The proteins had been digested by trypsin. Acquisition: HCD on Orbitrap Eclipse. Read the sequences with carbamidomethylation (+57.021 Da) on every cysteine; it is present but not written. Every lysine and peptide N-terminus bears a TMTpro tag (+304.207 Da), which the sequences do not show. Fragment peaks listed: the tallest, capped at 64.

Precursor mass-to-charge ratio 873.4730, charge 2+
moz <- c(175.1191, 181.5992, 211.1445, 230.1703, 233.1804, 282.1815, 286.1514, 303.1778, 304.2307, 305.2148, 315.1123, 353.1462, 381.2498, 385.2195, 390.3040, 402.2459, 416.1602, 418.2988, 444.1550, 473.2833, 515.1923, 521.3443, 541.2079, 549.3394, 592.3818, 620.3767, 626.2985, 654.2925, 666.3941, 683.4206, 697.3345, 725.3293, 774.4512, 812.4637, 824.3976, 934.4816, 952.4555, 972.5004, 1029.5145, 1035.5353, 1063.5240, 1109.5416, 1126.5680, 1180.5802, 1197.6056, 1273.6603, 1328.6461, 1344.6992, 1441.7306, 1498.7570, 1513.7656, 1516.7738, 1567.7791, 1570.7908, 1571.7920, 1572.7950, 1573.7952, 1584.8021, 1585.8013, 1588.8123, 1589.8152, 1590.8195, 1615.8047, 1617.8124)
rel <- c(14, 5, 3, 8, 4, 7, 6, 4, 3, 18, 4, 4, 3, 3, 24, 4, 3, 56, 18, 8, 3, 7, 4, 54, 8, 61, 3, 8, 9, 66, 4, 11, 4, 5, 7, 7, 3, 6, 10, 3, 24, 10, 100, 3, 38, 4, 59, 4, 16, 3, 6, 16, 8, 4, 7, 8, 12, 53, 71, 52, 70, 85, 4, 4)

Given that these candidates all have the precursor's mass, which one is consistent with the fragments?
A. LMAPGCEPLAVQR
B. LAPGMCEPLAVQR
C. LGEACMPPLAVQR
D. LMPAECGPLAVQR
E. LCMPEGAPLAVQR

A. Per candidate, the matched b and y ions number 19 for A, 14 for B, 10 for C, 13 for D and 10 for E.

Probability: 0.99
Peak labels: 175.1191 (y1), 211.1445 (int(PL)), 282.1815 (int(PLA)), 286.1514 (y2-17), 303.1778 (y2), 305.2148 (cleaved tag), 315.1123 (int(PGC)), 381.2498 (int(PLAV)), 385.2195 (y3-17), 390.3040 (a1), 402.2459 (y3), 418.2988 (b1), 444.1550 (int(PGCE)), 473.2833 (y4), 521.3443 (a2), 541.2079 (int(PGCEP)), 549.3394 (b2), 592.3818 (a3), 620.3767 (b3), 654.2925 (int(PGCEPL)), 666.3941 (y6-17), 683.4206 (y6), 774.4512 (b5), 812.4637 (y7), 934.4816 (b6), 972.5004 (y8), 1029.5145 (y9), 1035.5353 (a7), 1063.5240 (b7), 1109.5416 (y10-17), 1126.5680 (y10), 1180.5802 (y11-17), 1197.6056 (y11), 1273.6603 (b9), 1328.6461 (y12), 1344.6992 (b10)